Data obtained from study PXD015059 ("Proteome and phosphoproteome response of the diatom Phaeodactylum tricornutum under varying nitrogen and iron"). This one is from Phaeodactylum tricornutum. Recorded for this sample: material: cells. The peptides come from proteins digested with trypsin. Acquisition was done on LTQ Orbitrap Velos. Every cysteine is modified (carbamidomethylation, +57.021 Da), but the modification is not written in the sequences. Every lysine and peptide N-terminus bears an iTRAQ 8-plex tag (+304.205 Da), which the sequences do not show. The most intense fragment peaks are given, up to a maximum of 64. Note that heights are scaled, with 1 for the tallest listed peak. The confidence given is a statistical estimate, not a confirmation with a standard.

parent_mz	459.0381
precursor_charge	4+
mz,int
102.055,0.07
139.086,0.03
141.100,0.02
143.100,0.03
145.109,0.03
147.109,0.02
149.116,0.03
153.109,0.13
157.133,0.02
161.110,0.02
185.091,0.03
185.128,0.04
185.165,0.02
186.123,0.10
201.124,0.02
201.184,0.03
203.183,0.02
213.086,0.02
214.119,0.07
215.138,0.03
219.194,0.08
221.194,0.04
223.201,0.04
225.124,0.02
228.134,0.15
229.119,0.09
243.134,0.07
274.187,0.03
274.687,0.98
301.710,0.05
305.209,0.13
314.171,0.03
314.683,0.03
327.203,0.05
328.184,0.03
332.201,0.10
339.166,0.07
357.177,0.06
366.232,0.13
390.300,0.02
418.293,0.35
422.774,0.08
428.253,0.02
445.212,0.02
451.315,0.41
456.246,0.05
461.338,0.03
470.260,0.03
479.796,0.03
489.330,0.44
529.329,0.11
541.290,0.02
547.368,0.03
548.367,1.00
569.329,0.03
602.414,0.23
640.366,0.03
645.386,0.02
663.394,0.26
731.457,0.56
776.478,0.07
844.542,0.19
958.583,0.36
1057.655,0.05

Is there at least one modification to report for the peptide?
Yes. To be listed: deamidation on Q4.

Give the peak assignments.
  157.133 int AL-28
  185.091 int DP-28
  185.128 int AL
  186.123 int NV-28
  201.124 int ID-28
  213.086 int DP
  214.119 int NV
  215.138 int LQ[Deamidated]-28
  228.134 int LN
  229.119 int ID
  243.134 int LQ[Deamidated]
  274.687 y_2^2
  305.209 whole tag
  314.171 int ALQ[Deamidated]
  327.203 int LNV
  328.184 int VID
  332.201 y_3^2
  357.177 int Q[Deamidated]LN
  390.300 a_1
  418.293 b_1
  451.315 y_1
  456.246 int Q[Deamidated]LNV
  461.338 a_2
  470.260 int LQ[Deamidated]LN
  489.330 b_2
  548.367 y_2
  602.414 b_3
  645.386 y_3-18
  663.394 y_3
  731.457 b_4
  776.478 y_4
  844.542 b_5
  958.583 b_6
  1057.655 b_7

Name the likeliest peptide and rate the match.
1) LALQ[Deamidated]LNVIDPK	near certain, 99%